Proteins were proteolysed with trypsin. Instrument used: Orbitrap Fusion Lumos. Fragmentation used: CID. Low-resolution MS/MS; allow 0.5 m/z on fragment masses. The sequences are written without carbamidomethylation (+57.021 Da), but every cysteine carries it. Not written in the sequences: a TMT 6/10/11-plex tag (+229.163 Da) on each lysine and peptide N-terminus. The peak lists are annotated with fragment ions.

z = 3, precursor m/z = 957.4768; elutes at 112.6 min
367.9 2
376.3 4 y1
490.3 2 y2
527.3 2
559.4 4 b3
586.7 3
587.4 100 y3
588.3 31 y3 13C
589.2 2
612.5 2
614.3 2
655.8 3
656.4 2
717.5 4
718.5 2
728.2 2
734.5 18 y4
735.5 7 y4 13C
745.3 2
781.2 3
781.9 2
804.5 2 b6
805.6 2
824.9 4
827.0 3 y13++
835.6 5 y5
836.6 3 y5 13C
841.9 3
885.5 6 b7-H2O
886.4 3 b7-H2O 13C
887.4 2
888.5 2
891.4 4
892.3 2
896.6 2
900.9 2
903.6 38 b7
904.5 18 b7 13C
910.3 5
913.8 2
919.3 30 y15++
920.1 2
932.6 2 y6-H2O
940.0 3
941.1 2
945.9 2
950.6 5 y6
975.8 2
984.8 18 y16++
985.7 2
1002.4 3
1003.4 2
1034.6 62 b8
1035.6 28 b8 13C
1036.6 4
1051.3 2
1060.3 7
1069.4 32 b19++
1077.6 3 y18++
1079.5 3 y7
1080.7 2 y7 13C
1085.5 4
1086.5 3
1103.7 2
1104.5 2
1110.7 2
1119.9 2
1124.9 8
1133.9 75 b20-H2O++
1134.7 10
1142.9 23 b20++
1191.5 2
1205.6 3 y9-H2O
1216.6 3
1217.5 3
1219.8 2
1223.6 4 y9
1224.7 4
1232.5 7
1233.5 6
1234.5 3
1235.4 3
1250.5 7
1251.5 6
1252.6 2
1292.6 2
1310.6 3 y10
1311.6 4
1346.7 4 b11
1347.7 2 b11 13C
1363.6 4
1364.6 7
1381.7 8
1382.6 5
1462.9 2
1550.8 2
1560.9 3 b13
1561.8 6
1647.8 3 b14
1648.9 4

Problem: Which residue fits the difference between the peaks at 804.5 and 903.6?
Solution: The gap equals 99.1 and corresponds to valine (V), which has a residue mass of 99.1.

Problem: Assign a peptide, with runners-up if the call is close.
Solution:
- VTESASVMPSQDVSGSEDTFPNK [0.99]

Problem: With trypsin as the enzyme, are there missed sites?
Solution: None present.

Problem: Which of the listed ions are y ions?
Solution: y1, y2, y3, y4, y5, y6, y7, y9, y10, y13, y15, y16 and y18.